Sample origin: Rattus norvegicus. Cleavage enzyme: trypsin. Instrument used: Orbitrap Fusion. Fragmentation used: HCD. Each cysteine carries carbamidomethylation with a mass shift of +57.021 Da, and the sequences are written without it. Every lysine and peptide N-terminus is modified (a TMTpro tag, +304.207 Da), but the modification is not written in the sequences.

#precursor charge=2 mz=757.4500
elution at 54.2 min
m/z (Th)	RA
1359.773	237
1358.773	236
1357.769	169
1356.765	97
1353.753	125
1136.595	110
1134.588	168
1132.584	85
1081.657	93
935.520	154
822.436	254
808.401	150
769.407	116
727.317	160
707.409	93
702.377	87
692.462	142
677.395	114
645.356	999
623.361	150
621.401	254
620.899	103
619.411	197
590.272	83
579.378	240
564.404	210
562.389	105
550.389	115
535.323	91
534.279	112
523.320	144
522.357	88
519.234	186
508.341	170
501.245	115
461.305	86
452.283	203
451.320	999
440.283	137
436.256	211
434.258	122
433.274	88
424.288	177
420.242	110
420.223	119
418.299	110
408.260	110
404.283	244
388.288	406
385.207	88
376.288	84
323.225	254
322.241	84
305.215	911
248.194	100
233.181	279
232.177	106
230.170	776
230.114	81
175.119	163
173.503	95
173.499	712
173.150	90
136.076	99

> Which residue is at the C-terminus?
K = lysine.

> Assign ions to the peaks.
451.320: y1 +K, 579.378: y2 +Q, 692.462: y3 +L, 436.256: b1 +M, 707.409: b4 +TGL, 822.436: b5 +D, 935.520: b6 +L, 408.260: a1, 305.215: cleaved tag

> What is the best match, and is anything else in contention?
MTGLDLQK
Chance of being right: 0.99

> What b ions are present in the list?
b1, b4, b5 and b6.

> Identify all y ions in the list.
y1, y2 and y3.

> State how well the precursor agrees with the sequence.
Theoretical m/z = 757.4488, thus error = +1.6 ppm.